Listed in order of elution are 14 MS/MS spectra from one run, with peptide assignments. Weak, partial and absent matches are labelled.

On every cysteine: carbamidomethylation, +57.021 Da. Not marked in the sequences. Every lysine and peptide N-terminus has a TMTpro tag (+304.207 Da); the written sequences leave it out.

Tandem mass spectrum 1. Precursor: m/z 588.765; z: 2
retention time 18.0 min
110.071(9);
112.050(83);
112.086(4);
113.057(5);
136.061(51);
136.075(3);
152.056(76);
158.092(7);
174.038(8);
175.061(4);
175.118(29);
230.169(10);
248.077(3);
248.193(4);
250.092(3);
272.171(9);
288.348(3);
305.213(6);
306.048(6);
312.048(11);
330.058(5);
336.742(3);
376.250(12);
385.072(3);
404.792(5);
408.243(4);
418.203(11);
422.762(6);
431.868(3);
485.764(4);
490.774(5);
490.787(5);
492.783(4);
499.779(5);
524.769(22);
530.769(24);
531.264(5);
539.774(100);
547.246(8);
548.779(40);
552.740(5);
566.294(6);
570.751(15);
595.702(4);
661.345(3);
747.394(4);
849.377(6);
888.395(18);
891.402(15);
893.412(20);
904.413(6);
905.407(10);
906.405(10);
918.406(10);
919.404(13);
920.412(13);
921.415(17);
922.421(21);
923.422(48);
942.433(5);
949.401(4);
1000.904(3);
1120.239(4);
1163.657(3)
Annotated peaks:
112.086 immonium R-NH3
158.092 y1-NH3
175.118 y1
305.213 intact tag
376.250 b1
418.203 y3
539.774 p-H3PO4++
547.246 y4
661.345 b4-H3PO4
Peptide: ASS(ph)ENER
Estimated probability: 55%
Competing matches: AS(ph)SENER, probability 40%

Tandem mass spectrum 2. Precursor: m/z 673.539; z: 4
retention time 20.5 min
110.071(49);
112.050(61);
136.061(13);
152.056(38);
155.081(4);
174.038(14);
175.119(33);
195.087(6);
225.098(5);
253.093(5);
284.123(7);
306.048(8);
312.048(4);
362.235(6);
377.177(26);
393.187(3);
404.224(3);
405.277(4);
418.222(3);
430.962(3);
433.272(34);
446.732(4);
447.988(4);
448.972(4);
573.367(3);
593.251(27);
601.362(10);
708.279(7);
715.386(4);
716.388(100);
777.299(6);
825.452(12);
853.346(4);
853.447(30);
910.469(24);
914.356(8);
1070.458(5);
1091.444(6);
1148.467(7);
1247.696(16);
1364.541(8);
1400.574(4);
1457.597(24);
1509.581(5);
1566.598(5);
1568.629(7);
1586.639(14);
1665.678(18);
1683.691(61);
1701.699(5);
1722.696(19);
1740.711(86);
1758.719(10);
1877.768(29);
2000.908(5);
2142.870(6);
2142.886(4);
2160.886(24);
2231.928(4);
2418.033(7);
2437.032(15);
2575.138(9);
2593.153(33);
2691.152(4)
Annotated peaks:
110.071 immonium H
155.081 internal GP
175.119 y1
195.087 internal HG
225.098 internal DH-CO
253.093 internal DH
284.123 internal PAD
362.235 b1
377.177 y3
405.277 a2
418.222 b6-H2O++
433.272 b2
446.732 b7-H2O++
573.367 a4
593.251 y5
601.362 b4
708.279 y6
716.388 b5
777.299 y22+++
825.452 a6
853.447 b6
910.469 b7
914.356 y8-H3PO4
1070.458 y9-H3PO4
1400.574 y13-H3PO4
1457.597 y14-H3PO4
1586.639 y15-H3PO4
1683.691 y16-H3PO4
1740.711 y17-H3PO4
1877.768 y18-H3PO4
2000.908 b18-H3PO4
2160.886 y21-H3PO4
2231.928 y22-H3PO4
Peptide: GAPADHGPEGSGGERHS(ph)DTDSDR
Estimated probability: 95%
Calculated monoisotopic mass: 2690.1279 Da
Share of listed intensity explained: 66%

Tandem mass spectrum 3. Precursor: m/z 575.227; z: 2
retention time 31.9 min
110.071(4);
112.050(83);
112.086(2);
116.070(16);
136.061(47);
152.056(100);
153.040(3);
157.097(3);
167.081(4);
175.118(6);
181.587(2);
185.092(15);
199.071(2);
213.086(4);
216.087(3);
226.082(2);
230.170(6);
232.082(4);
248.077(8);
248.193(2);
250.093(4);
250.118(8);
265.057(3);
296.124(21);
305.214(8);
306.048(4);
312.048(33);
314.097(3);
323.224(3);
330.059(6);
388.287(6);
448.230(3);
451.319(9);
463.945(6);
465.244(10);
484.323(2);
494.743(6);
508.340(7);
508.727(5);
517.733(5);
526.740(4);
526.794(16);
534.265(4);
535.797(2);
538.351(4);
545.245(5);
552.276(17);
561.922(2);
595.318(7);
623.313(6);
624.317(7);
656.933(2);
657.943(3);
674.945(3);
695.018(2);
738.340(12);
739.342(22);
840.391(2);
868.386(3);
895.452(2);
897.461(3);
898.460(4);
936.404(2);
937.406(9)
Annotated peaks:
116.070 y1
185.092 y2-H3PO4
265.057 y2-H2O
305.214 intact tag
465.244 b1
534.265 b2-H2O
552.276 b2
595.318 a3
623.313 b3
738.340 b4
936.404 b6-H3PO4
Peptide: CSADES(ph)P
Estimated probability: 99%
Calculated monoisotopic mass: 1148.4382 Da
Share of listed intensity explained: 16%

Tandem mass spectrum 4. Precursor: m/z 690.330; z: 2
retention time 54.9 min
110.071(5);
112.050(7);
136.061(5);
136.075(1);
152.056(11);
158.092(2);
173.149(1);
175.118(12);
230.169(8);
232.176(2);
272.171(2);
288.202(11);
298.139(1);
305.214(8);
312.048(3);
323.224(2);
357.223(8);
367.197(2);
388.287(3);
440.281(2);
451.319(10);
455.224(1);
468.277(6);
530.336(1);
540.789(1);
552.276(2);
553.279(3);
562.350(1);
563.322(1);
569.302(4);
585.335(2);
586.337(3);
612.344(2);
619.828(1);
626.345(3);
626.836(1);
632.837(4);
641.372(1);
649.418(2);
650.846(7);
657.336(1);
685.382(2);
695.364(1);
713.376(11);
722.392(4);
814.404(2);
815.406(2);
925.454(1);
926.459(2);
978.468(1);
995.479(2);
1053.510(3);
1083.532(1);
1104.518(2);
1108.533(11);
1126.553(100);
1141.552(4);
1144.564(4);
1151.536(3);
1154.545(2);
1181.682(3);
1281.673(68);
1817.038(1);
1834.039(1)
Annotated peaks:
136.075 immonium Y
158.092 y1-NH3
175.118 y1
288.202 y2
305.214 intact tag
357.223 y3-H3PO4
440.281 a1
468.277 b1
569.302 y5-H3PO4
626.345 b3
685.382 a4
695.364 b4-H2O
713.376 b4
814.404 y8-H3PO4
925.454 b6
Peptide: YTGSPDS(ph)LR
Estimated probability: 99%
Calculated monoisotopic mass: 1378.6455 Da
Share of listed intensity explained: 19%

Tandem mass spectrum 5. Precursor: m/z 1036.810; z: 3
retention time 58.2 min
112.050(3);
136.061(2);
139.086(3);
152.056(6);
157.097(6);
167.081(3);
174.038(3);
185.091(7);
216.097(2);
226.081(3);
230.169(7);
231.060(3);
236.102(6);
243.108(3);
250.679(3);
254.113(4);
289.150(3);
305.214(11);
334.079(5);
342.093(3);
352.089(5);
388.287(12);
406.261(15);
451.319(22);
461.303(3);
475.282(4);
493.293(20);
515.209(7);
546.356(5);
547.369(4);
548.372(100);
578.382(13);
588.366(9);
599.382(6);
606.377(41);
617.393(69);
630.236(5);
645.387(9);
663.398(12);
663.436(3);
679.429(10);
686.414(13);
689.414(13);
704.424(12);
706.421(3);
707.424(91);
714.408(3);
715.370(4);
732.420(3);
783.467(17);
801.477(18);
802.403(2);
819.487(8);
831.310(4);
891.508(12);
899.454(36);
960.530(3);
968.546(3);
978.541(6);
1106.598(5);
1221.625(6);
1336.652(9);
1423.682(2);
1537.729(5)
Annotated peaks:
157.097 internal PS-CO
167.081 internal PS-H2O
185.091 internal PS
216.097 internal SQ
231.060 internal DD
243.108 internal NQ
305.214 intact tag
334.079 internal PSS(ph)-H2O
352.089 internal PSS(ph)
406.261 b1
451.319 y1
475.282 b2-H2O
493.293 b2
515.209 internal PSSQD
548.372 y2
578.382 a3
588.366 b3-H2O
606.377 b3
617.393 y3-H3PO4
630.236 internal PSSQDD
679.429 a4
689.414 b4-H2O
704.424 y4-H3PO4
707.424 b4
715.370 y3
801.477 y5-H3PO4
802.403 y4
891.508 b6
899.454 y5
960.530 b7-H2O
978.541 b7
1106.598 b8
1221.625 b9
1336.652 b10
1423.682 b11
1537.729 b12
Peptide: TSLTPSSQDDSNQEDDGQPSS(ph)PK
Estimated probability: 99%
Calculated monoisotopic mass: 3107.4065 Da
Share of listed intensity explained: 79%

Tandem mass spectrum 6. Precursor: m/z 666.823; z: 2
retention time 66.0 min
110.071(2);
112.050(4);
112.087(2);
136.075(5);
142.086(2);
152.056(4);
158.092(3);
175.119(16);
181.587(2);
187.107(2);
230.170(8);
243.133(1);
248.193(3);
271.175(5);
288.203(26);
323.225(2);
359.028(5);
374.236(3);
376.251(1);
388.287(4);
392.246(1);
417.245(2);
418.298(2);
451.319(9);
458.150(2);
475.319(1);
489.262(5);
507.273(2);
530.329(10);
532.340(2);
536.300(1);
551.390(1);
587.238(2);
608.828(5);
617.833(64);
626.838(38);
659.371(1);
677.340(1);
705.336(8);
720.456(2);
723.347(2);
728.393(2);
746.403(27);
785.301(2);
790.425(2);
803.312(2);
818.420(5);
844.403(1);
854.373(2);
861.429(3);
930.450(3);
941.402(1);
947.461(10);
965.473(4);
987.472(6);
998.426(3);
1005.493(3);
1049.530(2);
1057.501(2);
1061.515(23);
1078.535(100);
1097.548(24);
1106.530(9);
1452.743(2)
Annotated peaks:
112.087 immonium R-NH3
158.092 y1-NH3
175.119 y1
271.175 y2-NH3
288.203 y2
417.245 y3
489.262 b2-H3PO4
530.329 y4
587.238 b2
617.833 p-H3PO4++
659.371 y5
705.336 b4-H3PO4
728.393 y6-H2O
746.403 y6
785.301 b4-H2O
803.312 b4
818.420 b5-H3PO4
844.403 y7-NH3
861.429 y7
947.461 b6-H3PO4
Peptide: S(ph)DSELELR
Estimated probability: 99%
Calculated monoisotopic mass: 1331.6295 Da
Share of listed intensity explained: 39%

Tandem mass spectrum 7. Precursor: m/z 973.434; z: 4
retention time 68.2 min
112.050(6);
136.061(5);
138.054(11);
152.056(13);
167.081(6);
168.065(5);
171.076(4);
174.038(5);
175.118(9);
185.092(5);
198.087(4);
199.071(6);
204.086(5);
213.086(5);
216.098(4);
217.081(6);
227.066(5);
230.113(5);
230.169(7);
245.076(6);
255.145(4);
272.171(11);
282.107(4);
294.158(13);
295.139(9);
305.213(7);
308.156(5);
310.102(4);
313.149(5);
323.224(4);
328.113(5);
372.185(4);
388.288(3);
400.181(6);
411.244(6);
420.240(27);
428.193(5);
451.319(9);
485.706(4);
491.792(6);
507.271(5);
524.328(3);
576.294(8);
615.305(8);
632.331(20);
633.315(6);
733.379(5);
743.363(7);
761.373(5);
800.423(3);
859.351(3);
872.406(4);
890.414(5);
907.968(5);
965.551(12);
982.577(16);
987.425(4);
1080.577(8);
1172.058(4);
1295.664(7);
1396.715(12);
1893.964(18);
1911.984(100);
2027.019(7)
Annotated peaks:
167.081 internal PS-H2O
175.118 y1
185.092 internal PS
198.087 internal QS-H2O
213.086 internal DP
216.098 internal QS
217.081 internal ED-CO
227.066 internal ED-H2O
230.113 internal TQ
245.076 internal ED
255.145 y2-NH3
272.171 y2
295.139 internal PSQ-H2O
305.213 intact tag
313.149 internal PSQ
328.113 internal DDP
400.181 internal PSQS
411.244 y3-NH3
420.240 b1
491.792 y8++
507.271 b2
524.328 y4-NH3
576.294 b3-H3PO4
633.315 b4-H3PO4
761.373 b5-H3PO4
800.423 y14++
859.351 b5
890.414 b6-H3PO4
907.968 y16++
965.551 y8-NH3
982.577 y8
1080.577 y9-NH3
1172.058 y21++
1295.664 y11-NH3
1396.715 y12-NH3
1893.964 y17-H2O
1911.984 y17
2027.019 y18
Peptide: DSS(ph)GQEDETQSSNDDPSQSVTSQDAQEIIRPR
Estimated probability: 85%
Calculated monoisotopic mass: 3889.7048 Da
Share of listed intensity explained: 68%

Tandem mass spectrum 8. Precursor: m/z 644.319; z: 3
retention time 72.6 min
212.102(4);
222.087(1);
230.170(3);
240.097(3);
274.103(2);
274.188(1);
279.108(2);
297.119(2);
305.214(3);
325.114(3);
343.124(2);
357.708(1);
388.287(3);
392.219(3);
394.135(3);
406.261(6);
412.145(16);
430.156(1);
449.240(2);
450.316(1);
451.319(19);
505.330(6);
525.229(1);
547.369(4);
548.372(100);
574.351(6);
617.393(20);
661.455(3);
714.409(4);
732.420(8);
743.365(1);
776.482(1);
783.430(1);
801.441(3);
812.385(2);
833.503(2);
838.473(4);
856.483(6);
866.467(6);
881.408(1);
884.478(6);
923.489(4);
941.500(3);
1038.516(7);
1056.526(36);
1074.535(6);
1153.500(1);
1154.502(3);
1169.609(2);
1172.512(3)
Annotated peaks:
274.103 internal TGD
305.214 intact tag
406.261 b1
451.319 y1
505.330 b2
548.372 y2
574.351 b3-H3PO4
661.455 y3
732.420 b5-H3PO4
743.365 b4
776.482 y4
812.385 b5-H2O
833.503 y5
1172.512 b9-H3PO4
Peptide: TVS(ph)ASS(ph)TGDLPK
Estimated probability: 60%
Competing matches: TVS(ph)ASST(ph)GDLPK, probability 30%; TVS(ph)AS(ph)STGDLPK, probability 5%

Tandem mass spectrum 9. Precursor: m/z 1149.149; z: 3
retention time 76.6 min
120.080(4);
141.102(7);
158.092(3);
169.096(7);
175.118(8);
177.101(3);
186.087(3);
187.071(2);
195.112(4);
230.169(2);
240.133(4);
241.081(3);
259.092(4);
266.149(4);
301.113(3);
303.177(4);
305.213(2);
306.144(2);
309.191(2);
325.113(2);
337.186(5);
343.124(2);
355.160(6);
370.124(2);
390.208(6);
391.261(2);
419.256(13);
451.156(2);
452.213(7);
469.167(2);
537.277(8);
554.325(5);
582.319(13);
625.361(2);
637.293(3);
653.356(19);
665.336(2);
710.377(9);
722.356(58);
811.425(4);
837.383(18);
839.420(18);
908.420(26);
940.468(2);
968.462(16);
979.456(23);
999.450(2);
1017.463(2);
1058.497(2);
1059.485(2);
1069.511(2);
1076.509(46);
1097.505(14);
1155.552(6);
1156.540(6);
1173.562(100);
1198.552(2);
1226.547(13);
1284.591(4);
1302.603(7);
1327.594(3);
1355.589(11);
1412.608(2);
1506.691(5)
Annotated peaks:
120.080 immonium F
141.102 internal PA-CO
158.092 y1-NH3
169.096 internal PA
175.118 y1
186.087 internal GQ
187.071 internal GE
195.112 internal PP
240.133 internal PAA
241.081 internal EE-H2O
259.092 internal EE
266.149 internal PPA
301.113 internal DGQ
303.177 y3
305.213 intact tag
337.186 internal PPAA
355.160 internal PAAD
390.208 y4
391.261 a1
419.256 b1
452.213 internal PPAAD
537.277 y5
554.325 a2
582.319 b2
625.361 a3
653.356 b3
665.336 y6
710.377 b4
722.356 y7
811.425 a5
837.383 y8
839.420 b5
908.420 y9
940.468 a6
968.462 b6
979.456 y10
1058.497 y11-H2O
1059.485 y11-NH3
1069.511 a7
1076.509 y11
1097.505 b7
1155.552 y12-H2O
1156.540 y12-NH3
1173.562 y12
1198.552 a8
1226.547 b8
1284.591 y13-H2O
1302.603 y13
1327.594 a9
1355.589 b9
1412.608 b10
1506.691 y15
Peptide: NYAGEEEEEGS(ph)GSSEGFEPPAADGQFSGAR
Estimated probability: 35%
Competing matches: NYAGEEEEEGSGS(ph)SEGFEPPAADGQFSGAR, probability 35%; NYAGEEEEEGSGSS(ph)EGFEPPAADGQFSGAR, probability 30%

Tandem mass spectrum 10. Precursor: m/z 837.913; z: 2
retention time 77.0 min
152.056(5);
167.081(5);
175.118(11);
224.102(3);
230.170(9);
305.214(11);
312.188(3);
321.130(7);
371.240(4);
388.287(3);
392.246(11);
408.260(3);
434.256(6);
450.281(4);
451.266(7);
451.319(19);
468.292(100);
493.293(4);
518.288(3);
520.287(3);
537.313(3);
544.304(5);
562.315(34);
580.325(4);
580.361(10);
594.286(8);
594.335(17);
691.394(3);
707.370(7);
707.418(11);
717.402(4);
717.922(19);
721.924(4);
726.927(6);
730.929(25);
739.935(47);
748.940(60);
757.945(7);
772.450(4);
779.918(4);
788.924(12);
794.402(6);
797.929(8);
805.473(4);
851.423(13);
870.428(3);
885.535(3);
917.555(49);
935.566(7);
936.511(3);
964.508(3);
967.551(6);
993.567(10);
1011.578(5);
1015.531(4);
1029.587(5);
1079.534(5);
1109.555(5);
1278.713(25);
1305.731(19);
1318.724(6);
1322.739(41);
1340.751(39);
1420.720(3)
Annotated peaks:
175.118 y1
305.214 intact tag
371.240 y3
392.246 b1
450.281 y4-H2O
451.266 y4-NH3
468.292 y4
493.293 b2
537.313 y5-H3PO4
562.315 b3-H3PO4
594.335 y6-H3PO4
707.418 y7-H3PO4
772.450 b5-H3PO4
788.924 p-H3PO4++
870.428 b5
885.535 b6-H3PO4
917.555 y9-H3PO4
1015.531 y9
1109.555 b8-H3PO4
Peptide: STS(ph)PIIGS(ph)PPVR
Estimated probability: 99%
Calculated monoisotopic mass: 1673.8115 Da
Share of listed intensity explained: 38%

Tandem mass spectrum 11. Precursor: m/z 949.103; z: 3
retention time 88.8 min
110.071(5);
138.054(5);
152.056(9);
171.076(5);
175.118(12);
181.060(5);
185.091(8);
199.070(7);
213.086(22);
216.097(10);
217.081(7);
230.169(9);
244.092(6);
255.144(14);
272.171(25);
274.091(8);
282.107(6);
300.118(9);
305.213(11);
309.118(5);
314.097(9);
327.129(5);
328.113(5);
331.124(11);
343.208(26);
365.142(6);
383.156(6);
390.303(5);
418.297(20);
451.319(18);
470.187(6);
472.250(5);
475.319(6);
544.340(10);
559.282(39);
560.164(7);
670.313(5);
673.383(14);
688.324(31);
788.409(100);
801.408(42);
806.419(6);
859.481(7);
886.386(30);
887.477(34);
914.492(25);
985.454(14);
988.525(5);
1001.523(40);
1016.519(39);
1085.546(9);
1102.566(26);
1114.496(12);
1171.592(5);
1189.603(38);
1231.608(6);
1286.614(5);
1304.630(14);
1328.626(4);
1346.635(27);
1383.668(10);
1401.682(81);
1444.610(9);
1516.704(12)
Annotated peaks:
175.118 y1
185.091 internal DP-CO
199.070 internal ES-H2O
213.086 internal DP
216.097 internal SQ
217.081 internal ES
244.092 internal QD
255.144 y2-NH3
272.171 y2
282.107 internal PDS-H2O
300.118 internal PDS
305.213 intact tag
328.113 internal DPD
331.124 internal SQD
343.208 y3
390.303 a1
418.297 b1
472.250 y4
475.319 b2
544.340 b3-H3PO4
559.282 y5
670.313 y6-H2O
673.383 b4-H3PO4
688.324 y6
788.409 b5-H3PO4
801.408 y7
886.386 b5
887.477 b6-H3PO4
914.492 y8
985.454 b6
1001.523 y9
1016.519 b7-H3PO4
1085.546 y10-NH3
1102.566 y10
1114.496 b7
1171.592 y11-H2O
1189.603 y11
1231.608 b9-H3PO4
1286.614 y12-H2O
1304.630 y12
1346.635 b10-H3PO4
1383.668 y13-H2O
1401.682 y13
1444.610 b10
1516.704 y14
Peptide: LGS(ph)EDVESQDPDSTSLLESEAPR
Estimated probability: 99%
Calculated monoisotopic mass: 2844.2875 Da
Share of listed intensity explained: 87%

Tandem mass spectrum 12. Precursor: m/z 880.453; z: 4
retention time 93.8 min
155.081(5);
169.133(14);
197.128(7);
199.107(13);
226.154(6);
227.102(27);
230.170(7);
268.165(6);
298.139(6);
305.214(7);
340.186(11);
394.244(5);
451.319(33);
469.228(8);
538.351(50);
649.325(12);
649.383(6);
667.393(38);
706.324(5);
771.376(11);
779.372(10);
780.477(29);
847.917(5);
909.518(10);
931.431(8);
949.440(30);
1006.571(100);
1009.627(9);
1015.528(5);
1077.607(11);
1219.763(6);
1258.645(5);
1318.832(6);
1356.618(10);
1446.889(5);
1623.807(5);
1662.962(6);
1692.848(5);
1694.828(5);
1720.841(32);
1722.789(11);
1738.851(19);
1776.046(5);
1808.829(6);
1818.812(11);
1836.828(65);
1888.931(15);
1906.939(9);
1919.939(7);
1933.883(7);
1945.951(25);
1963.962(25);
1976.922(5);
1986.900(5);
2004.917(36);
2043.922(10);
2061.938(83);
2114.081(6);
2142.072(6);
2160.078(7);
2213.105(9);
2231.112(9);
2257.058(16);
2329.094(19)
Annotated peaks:
155.081 internal GP
169.133 internal PV-CO
197.128 internal PV
199.107 internal PE-CO
227.102 internal PE
268.165 internal PVA
298.139 internal APE
305.214 intact tag
340.186 internal PEL
451.319 y1
469.228 internal PELE
538.351 y2
649.383 y3-H2O
667.393 y3
779.372 b4
780.477 y4
909.518 y5
949.440 b6-H3PO4
1006.571 y6
1077.607 y7
1258.645 b9-H3PO4
1356.618 b9
1722.789 b12
1738.851 b13-H3PO4
1808.829 a13
1818.812 b13-H2O
1836.828 b13
1906.939 b15-H3PO4
1933.883 b14
1963.962 b16-H3PO4
1976.922 a15
1986.900 b15-H2O
2004.917 b15
2043.922 b16-H2O
2061.938 b16
2160.078 b18-H3PO4
2231.112 b19-H3PO4
2329.094 b19
Peptide: SEEETS(ph)PLVTHQNPAGPVAIAPELESK
Estimated probability: 70%
Competing matches: SEEET(ph)SPLVTHQNPAGPVAIAPELESK, probability 25%

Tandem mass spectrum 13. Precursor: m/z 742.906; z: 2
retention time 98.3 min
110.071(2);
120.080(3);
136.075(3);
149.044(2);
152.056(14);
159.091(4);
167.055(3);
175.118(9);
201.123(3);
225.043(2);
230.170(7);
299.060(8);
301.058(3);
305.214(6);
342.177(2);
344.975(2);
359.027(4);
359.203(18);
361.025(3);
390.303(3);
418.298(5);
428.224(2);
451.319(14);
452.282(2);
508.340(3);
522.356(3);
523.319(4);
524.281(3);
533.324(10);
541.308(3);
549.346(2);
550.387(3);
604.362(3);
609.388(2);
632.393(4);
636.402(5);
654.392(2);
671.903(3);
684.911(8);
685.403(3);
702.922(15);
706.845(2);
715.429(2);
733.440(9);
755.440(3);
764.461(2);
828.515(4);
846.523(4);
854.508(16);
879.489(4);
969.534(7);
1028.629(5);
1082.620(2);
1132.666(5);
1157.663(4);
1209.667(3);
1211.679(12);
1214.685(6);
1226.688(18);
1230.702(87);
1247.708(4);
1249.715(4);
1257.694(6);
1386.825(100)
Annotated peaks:
175.118 y1
305.214 intact tag
342.177 y3-NH3
359.203 y3
390.303 a1
418.298 b1
428.224 y4-H3PO4
533.324 b2
541.308 y5-H3PO4
632.393 b3
654.392 y6-H3PO4
715.429 b4-H2O
733.440 b4
755.440 y7-H3PO4
828.515 b5-H2O
846.523 b5
854.508 y8-H3PO4
969.534 y9-H3PO4
1028.629 b7-H3PO4
Peptide: LDVTILS(ph)PSR
Estimated probability: 99%
Calculated monoisotopic mass: 1483.7972 Da
Share of listed intensity explained: 23%

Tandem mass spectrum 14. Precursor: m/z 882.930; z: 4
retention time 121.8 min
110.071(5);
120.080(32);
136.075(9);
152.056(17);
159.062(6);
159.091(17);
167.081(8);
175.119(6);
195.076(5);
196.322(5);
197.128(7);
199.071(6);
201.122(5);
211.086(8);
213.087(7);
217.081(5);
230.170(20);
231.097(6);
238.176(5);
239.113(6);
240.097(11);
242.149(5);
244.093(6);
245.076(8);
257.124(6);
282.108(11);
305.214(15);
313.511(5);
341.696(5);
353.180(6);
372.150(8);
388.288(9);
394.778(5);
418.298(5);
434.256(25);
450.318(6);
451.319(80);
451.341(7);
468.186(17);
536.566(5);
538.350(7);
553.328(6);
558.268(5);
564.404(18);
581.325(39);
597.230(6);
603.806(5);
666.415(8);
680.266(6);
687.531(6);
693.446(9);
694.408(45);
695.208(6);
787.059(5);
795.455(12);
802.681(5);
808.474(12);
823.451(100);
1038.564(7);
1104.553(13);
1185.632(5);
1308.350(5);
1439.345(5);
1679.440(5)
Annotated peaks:
120.080 immonium F
159.091 immonium W
213.087 internal PD
217.081 internal ED-CO
231.097 internal ET
242.149 internal QL
244.093 internal DQ
245.076 internal ED
257.124 internal QQ
305.214 intact tag
372.150 internal DQQ
434.256 b1
451.319 y1
553.328 a2
564.404 y2
581.325 b2
666.415 a3
693.446 y3
694.408 b3
695.208 internal PDS(ph)WE
795.455 a4
808.474 y4
823.451 b4
1038.564 y6
1104.553 b7-H3PO4
1185.632 y7
Peptide: EFLEPDS(ph)WETLDQQQLFTEDELK
Estimated probability: 80%
Competing matches: EFLEPDSWET(ph)LDQQQLFTEDELK, probability 15%

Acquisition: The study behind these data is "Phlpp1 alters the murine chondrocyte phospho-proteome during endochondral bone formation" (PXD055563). Sample from Mus musculus. The protease here was trypsin. Instrument = Orbitrap Fusion Lumos.